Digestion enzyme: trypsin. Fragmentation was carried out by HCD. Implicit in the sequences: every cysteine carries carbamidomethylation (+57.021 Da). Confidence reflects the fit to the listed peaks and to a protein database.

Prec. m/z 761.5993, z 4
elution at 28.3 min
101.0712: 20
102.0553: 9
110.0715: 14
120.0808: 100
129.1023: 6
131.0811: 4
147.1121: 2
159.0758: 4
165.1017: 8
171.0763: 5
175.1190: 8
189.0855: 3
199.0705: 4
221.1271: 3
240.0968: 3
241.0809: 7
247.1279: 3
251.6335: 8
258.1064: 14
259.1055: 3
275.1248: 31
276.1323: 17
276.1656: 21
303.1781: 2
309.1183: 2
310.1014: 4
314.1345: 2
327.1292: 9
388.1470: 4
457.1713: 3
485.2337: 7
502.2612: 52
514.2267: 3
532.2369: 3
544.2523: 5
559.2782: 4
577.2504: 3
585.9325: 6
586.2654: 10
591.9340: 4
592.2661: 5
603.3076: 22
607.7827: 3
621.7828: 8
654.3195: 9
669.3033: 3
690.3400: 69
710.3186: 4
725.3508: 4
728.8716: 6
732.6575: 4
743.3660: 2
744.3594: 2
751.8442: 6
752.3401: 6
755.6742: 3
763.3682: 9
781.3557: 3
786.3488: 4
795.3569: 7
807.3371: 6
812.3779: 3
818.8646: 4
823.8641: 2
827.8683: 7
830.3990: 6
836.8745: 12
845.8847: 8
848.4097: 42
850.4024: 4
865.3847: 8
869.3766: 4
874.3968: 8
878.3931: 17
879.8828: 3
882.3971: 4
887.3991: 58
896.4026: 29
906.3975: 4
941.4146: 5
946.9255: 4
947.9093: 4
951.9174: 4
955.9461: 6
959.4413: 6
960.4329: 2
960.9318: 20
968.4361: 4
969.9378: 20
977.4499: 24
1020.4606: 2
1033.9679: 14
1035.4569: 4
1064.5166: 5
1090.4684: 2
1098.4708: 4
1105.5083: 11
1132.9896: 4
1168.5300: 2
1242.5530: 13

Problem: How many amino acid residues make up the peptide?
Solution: 27 residues long.

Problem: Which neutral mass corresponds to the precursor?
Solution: 3042.368 Da [(m/z − 1.00728) × 4].

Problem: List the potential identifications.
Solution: HHSQSTEVQAHPYSTTFQESASTPETR
Match confidence: firm

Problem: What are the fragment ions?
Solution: 175.12 [y1], 276.17 [y2], 502.26 [y4], 251.63 [y4++], 603.31 [y5], 690.34 [y6], 848.41 [y8], 977.45 [y9], 275.12 [b2], 577.25 [b5], 807.34 [b7], 906.40 [b8], 1105.51 [b10], 1242.55 [b11], 621.78 [b11++], 751.84 [b13++], 795.36 [b14++], 845.88 [b15++], 896.40 [b16++], 969.94 [b17++], 1033.97 [b18++], 732.66 [b19+++], 485.23 [y4-NH3], 743.37 [y7-H2O], 830.40 [y8-H2O], 959.44 [y9-H2O], 960.43 [y9-NH3], 544.25 [b10-H2O++], 786.35 [b14-H2O++], 836.87 [b15-H2O++], 887.40 [b16-H2O++], 960.93 [b17-H2O++], 1132.99 [b20-H2O++], 247.13 [a2], 131.08 [internal SA-CO], 159.08 [internal SA], 171.08 [internal ST-H2O], 189.09 [internal ST], 240.10 [internal QE-H2O], 258.11 [internal QE], 276.13 [internal FQ], 101.07 [imm Q], 102.06 [imm E], 110.07 [imm H], 120.08 [imm F], 752.34 [b13++ isotope]

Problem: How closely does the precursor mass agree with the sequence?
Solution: Calculation gives m/z 761.5999, hence an error of -0.7 ppm.

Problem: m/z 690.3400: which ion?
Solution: m/z 690.3400 is labelled y6, which refers to the last 6 residues (STPETR), charge 1+.

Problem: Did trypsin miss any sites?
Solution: None.

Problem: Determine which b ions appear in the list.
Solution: b2, b5, b7, b8, b10, b11, b13, b14, b15, b16, b17, b18 and b19.